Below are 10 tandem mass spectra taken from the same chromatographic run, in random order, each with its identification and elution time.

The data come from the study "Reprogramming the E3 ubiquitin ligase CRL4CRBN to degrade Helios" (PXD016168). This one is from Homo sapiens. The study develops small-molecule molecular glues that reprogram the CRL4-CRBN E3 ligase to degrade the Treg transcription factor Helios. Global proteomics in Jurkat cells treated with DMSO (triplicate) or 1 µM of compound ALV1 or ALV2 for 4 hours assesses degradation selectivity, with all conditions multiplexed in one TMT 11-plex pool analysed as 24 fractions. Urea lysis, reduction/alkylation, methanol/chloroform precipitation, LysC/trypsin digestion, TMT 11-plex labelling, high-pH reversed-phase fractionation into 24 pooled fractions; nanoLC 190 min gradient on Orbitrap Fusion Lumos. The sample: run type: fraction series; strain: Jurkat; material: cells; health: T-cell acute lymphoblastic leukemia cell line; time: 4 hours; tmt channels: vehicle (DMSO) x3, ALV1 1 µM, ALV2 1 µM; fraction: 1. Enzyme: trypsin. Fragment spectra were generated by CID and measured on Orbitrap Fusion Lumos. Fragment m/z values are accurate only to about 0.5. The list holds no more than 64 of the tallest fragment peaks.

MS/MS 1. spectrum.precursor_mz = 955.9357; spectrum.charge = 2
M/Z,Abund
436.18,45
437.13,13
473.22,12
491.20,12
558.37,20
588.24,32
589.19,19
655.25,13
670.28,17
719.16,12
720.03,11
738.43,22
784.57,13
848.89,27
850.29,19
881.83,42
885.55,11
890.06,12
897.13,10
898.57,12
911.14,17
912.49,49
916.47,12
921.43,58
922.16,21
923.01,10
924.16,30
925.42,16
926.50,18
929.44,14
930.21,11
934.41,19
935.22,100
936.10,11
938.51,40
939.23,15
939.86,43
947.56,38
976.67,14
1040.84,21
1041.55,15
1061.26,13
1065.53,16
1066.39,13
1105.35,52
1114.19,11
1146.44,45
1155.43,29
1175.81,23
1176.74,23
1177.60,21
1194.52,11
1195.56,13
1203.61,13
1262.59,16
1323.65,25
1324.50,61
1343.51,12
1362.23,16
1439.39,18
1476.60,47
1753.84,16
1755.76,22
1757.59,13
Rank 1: [+229.1629]-NEDEENTLSVDC[+57.0215]TR
Estimated confidence: 0.99
Identified fragments: y(3) at 436.18; y(3) iso1 at 437.13; b(2) at 473.22; b(3) at 588.24; y(13)^2 at 784.57; y(7) at 850.29; y(8)-17 at 934.41; b(7) at 1061.26; y(9) at 1065.53; y(9) iso1 at 1066.39; y(10) at 1194.52; y(11) at 1323.65; b(10)-17 at 1343.51
Retention time: 22.4 min

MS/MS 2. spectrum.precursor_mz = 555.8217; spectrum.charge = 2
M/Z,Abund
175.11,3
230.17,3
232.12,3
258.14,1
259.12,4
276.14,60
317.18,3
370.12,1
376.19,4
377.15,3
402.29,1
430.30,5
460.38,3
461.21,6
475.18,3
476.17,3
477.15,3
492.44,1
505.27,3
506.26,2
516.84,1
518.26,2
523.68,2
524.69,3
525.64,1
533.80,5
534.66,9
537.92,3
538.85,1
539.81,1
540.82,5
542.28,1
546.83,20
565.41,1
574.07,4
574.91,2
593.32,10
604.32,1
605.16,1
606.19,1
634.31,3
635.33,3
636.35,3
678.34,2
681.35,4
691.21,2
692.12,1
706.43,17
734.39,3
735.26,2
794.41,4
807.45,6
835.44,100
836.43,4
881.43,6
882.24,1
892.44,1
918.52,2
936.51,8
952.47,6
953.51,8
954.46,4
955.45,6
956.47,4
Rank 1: [+229.1629]-SLYLETR
Estimated confidence: 0.99
Identified fragments: y(1) at 175.11; y(2)-17 at 259.12; y(2) at 276.14; b(1) at 317.18; b(2) at 430.30; prec-18^2 at 546.83; b(3) at 593.32; y(5) at 681.35; b(4) at 706.43; y(6) at 794.41; a(5) at 807.45; b(5) at 835.44; b(5) iso1 at 836.43; b(6) at 936.51
Retention time: 44.9 min

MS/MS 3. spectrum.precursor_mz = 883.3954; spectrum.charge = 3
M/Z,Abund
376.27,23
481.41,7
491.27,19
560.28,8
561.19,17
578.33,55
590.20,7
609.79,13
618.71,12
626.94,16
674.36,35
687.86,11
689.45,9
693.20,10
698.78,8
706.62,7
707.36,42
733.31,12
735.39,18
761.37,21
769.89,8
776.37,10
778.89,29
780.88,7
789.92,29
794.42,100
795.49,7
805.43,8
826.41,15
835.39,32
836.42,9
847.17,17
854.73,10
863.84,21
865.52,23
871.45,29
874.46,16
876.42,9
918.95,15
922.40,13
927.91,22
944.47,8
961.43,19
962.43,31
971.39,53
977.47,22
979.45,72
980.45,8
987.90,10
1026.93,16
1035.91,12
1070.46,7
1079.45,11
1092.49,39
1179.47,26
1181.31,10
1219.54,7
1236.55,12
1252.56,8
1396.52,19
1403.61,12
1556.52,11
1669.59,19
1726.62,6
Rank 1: [+229.1629]-DSELSDTDSGC[+57.0215]C[+57.0215]LGQSESDK[+229.1629]
Estimated confidence: 0.99
Identified fragments: y(1) at 376.27; y(2) at 491.27; y(3)-18 at 560.28; b(3) at 561.19; y(3) at 578.33; b(9)^2 at 590.20; b(10)-18^2 at 609.79; b(10)^2 at 618.71; y(9)^2 at 626.94; b(4) at 674.36; b(11)^2 at 698.78; y(10)^2 at 706.62; y(4) at 707.36; y(11)^2 at 735.39; b(5) at 761.37; y(5)-18 at 776.37; b(12)^2 or y(12)^2 at 778.89; y(5) at 794.42; y(5) iso1 at 795.49; b(13)-18^2 at 826.41; b(13)^2 at 835.39; b(14)^2 at 863.84; b(6) at 876.42; b(15)-18^2 at 918.95; y(6) at 922.40; b(15)^2 at 927.91; y(15)^2 at 944.47; y(7)-18 at 961.43; b(16)-18^2 or y(7)-17 at 962.43; b(16)^2 at 971.39; b(7) at 977.47; y(7) at 979.45; y(7) iso1 at 980.45; y(16)^2 at 987.90; b(17)-18^2 at 1026.93; b(18)-18^2 at 1070.46; b(18)^2 at 1079.45; b(8) or y(8) at 1092.49; b(9) at 1179.47; b(10) at 1236.55; y(9) at 1252.56; b(11) at 1396.52; b(12) or y(12) at 1556.52; b(13) at 1669.59; b(14) at 1726.62
Retention time: 41.6 min

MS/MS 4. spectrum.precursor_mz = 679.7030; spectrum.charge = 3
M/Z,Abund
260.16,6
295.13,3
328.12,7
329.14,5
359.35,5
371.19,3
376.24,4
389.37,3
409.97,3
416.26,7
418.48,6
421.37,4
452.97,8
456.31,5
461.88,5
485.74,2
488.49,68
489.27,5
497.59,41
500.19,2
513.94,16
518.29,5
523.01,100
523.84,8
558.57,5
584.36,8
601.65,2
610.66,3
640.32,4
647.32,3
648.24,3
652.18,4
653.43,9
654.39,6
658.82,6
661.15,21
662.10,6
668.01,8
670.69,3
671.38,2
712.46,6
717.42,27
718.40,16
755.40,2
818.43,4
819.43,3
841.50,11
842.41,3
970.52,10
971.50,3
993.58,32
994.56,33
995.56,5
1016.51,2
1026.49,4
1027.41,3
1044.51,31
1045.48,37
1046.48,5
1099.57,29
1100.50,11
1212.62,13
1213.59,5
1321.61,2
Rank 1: [+229.1629]-VSPPAPGSAPETPEDK[+229.1629]
Estimated confidence: 0.99
Identified fragments: y(1) at 376.24; b(2) at 416.26; b(8)-18^2 at 452.97; b(8)^2 at 461.88; b(9)-18^2 at 488.49; b(9)^2 at 497.59; y(7)^2 at 523.01; y(8)^2 at 558.57; a(5) at 653.43; b(12)^2 at 661.15; y(4) at 717.42; y(4) iso1 at 718.40; y(5) at 818.43; b(9) at 993.58; y(7)-18 at 1026.49; y(7) at 1044.51
Retention time: 54.4 min

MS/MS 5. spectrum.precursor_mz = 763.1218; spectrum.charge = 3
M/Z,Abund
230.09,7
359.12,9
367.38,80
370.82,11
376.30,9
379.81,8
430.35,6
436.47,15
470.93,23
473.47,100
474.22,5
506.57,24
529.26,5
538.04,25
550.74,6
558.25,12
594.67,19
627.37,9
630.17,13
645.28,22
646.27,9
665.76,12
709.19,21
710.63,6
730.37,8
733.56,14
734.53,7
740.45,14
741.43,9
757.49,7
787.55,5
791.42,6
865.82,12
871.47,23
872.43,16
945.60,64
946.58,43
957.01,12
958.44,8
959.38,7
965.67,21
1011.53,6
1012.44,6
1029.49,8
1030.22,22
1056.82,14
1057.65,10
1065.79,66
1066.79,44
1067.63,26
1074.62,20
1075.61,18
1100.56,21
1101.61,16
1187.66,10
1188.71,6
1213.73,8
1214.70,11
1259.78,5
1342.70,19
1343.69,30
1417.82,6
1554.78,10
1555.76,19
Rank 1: [+229.1629]-EAQSLISAAIEPDK[+229.1629]K[+229.1629]
Estimated confidence: 0.99
Identified fragments: b(1) at 359.12; y(2)^2 at 367.38; y(1) at 376.30; b(5)^2 at 379.81; b(2) at 430.35; b(6)^2 at 436.47; b(7)-18^2 at 470.93; y(4)^2 at 473.47; y(5)^2 at 538.04; b(9)^2 at 550.74; b(3) at 558.25; b(4)-18 at 627.37; y(7)^2 at 630.17; b(4) at 645.28; b(4) iso1 at 646.27; y(8)^2 at 665.76; y(9)^2 at 709.19; a(5) at 730.37; y(2) at 733.56; y(2) iso1 at 734.53; b(5)-18 at 740.45; y(12)^2 at 865.82; b(6) at 871.47; b(6) iso1 at 872.43; y(4) at 945.60; y(4) iso1 at 946.58; b(14)^2 at 957.01; b(7) at 958.44; b(8)-18 at 1011.53; b(8)-17 at 1012.44; b(8) at 1029.49; y(5) at 1074.62; b(9) at 1100.56; b(9) iso1 at 1101.61; y(6) at 1187.66; y(6) iso1 at 1188.71; b(10) at 1213.73; b(11) at 1342.70; b(13) at 1554.78
Retention time: 119.3 min

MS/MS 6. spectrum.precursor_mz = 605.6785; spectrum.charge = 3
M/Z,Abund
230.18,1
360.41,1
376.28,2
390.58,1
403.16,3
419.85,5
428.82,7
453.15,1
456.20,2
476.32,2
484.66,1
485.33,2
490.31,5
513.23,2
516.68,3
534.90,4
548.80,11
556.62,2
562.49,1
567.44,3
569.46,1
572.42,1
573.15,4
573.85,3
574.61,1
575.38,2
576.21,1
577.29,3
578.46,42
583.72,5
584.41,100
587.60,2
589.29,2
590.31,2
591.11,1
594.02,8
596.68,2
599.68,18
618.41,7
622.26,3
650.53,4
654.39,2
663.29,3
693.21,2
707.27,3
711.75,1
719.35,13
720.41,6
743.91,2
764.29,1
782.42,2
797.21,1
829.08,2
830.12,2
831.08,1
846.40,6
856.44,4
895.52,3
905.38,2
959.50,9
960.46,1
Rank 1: [+229.1629]-VSM[+15.9949]SPVLHTQNK[+229.1629]
Estimated confidence: 0.99
Identified fragments: y(1) at 376.28; y(5)^2 at 428.82; y(2) at 490.31; y(7)^2 at 534.90; b(8)^2 at 548.80; y(3) at 618.41; a(4) at 622.26; b(10)^2 at 663.29; y(4) at 719.35; b(6) at 846.40; y(5) at 856.44; b(7) at 959.50; b(7) iso1 at 960.46
Retention time: 27.1 min

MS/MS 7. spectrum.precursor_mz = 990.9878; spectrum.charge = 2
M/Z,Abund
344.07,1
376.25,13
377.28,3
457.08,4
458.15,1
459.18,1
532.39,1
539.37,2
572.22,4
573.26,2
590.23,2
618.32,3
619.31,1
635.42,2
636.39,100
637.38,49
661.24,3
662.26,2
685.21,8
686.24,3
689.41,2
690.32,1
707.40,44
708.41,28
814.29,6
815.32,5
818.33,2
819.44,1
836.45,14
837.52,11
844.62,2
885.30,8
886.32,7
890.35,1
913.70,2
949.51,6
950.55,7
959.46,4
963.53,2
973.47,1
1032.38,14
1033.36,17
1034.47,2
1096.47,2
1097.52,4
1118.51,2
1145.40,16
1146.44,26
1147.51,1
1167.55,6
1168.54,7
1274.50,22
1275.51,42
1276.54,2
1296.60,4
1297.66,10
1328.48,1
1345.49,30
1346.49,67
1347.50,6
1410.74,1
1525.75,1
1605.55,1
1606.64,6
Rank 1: [+42.0106]-ADDIDIEAM[+15.9949]LEAPYK[+229.1629]
Estimated confidence: 0.99
Identified fragments: b(3) at 344.07; y(1) at 376.25; y(1) iso1 at 377.28; b(4) at 457.08; b(4) iso1 at 458.15; b(5) at 572.22; b(5) iso1 at 573.26; y(3)-18 at 618.32; y(3) at 636.39; y(3) iso1 at 637.38; b(6) at 685.21; b(6) iso1 at 686.24; y(4) at 707.40; b(7) at 814.29; y(5) at 836.45; b(8) at 885.30; y(6) at 949.51; b(9) at 1032.38; b(10) at 1145.40; y(8) at 1167.55; b(11) at 1274.50; y(9) at 1296.60; b(12) at 1345.49
Retention time: 174.3 min

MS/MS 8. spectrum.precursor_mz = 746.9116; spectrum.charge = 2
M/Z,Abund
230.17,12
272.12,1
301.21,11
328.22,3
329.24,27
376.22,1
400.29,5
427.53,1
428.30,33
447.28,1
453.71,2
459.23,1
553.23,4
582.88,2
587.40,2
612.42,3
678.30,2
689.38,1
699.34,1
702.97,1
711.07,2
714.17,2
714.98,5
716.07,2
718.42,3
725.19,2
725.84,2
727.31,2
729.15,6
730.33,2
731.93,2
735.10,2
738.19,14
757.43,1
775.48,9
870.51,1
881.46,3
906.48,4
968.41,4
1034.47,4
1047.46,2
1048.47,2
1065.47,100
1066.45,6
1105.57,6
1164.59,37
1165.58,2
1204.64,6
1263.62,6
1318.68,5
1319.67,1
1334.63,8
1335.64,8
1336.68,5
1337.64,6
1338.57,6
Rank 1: [+229.1629]-VVPSYMQAVNR
Estimated confidence: 0.99
Identified fragments: a(1) at 301.21; b(1) at 329.24; a(2) at 400.29; b(2) at 428.30; y(4) at 459.23; y(10)^2 at 582.88; y(5) at 587.40; b(4) at 612.42; y(6) at 718.42; prec-18^2 at 738.19; b(5)-18 at 757.43; b(5) at 775.48; y(7) at 881.46; b(6) at 906.48; y(8) at 968.41; b(7) at 1034.47; y(9)-18 at 1047.46; y(9)-17 at 1048.47; y(9) at 1065.47; y(9) iso1 at 1066.45; b(8) at 1105.57; y(10) at 1164.59; y(10) iso1 at 1165.58; b(9) at 1204.64; b(10) at 1318.68; b(10) iso1 at 1319.67
Retention time: 77.3 min

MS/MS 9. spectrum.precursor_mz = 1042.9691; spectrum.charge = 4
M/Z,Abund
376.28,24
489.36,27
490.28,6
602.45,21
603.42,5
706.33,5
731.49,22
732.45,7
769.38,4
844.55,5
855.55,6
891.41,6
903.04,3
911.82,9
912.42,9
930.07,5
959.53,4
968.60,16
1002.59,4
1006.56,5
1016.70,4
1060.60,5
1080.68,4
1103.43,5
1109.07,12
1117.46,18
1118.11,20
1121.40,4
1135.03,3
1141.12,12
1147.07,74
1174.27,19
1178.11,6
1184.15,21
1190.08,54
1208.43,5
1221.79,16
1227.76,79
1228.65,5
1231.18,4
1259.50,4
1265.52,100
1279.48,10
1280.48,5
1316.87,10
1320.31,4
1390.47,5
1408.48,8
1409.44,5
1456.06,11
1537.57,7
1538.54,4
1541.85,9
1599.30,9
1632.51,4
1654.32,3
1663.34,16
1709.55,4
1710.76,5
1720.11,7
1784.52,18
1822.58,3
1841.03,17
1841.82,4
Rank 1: [+229.1629]-MESEGGADDSAEEGDLLDDDDNEDRGDDQLELIK[+229.1629]
Estimated confidence: 0.99
Identified fragments: y(1) at 376.28; y(2) at 489.36; b(2) at 490.28; y(3) at 602.45; y(3) iso1 at 603.42; b(4) at 706.33; y(4) at 731.49; y(4) iso1 at 732.45; y(5) at 844.55; b(7) at 891.41; b(16)^2 at 911.82; b(17)-18^2 at 959.53; b(17)^2 at 968.60; y(15)^2 at 1002.59; b(8) at 1006.56; b(9)-18 at 1103.43; y(17)^2 or y(28)^3 at 1117.46; b(9) at 1121.40; b(20)^2 at 1141.12; y(18)^2 at 1174.27; b(10) at 1208.43; b(11) at 1279.48; b(11) iso1 at 1280.48; y(21)^2 at 1316.87; b(12)-18 at 1390.47; b(12) at 1408.48; b(12) iso1 at 1409.44; b(25)^2 at 1456.06; b(13) at 1537.57; b(13) iso1 at 1538.54; b(27)^2 at 1541.85; b(28)^2 at 1599.30; b(29)-18^2 at 1654.32; b(29)^2 at 1663.34; b(15) at 1709.55; b(30)-18^2 at 1710.76; b(31)^2 at 1784.52; b(32)^2 at 1841.03
Retention time: 135.2 min

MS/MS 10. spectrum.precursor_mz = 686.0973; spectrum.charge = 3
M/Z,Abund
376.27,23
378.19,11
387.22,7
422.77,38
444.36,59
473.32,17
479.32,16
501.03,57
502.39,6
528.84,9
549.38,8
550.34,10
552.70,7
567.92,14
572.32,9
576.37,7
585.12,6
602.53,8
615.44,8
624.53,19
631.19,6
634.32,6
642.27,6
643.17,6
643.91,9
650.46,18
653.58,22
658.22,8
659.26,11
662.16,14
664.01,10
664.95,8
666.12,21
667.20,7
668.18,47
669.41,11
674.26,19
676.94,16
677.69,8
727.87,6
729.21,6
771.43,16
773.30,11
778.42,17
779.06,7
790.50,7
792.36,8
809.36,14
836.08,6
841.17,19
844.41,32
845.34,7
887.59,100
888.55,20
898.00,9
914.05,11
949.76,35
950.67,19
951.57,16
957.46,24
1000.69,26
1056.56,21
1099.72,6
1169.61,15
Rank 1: [+229.1629]-GVDASNALVLPGK[+229.1629]K[+229.1629]
Estimated confidence: 0.99
Identified fragments: y(1) at 376.27; b(7)^2 at 422.77; y(4)^2 at 444.36; a(3) at 473.32; b(8)^2 at 479.32; y(5)^2 at 501.03; b(9)^2 at 528.84; y(6)^2 at 550.34; b(4) at 572.32; b(10)-18^2 at 576.37; b(12)-18^2 at 653.58; b(5) at 659.26; b(6) at 773.30; y(11)^2 at 778.42; y(3) at 790.50; y(12)^2 at 836.08; b(13)^2 at 841.17; b(7) at 844.41; b(7) iso1 at 845.34; y(4) at 887.59; y(4) iso1 at 888.55; b(8) at 957.46; y(5) at 1000.69; b(9) at 1056.56; y(6) at 1099.72; b(10) at 1169.61
Retention time: 95.6 min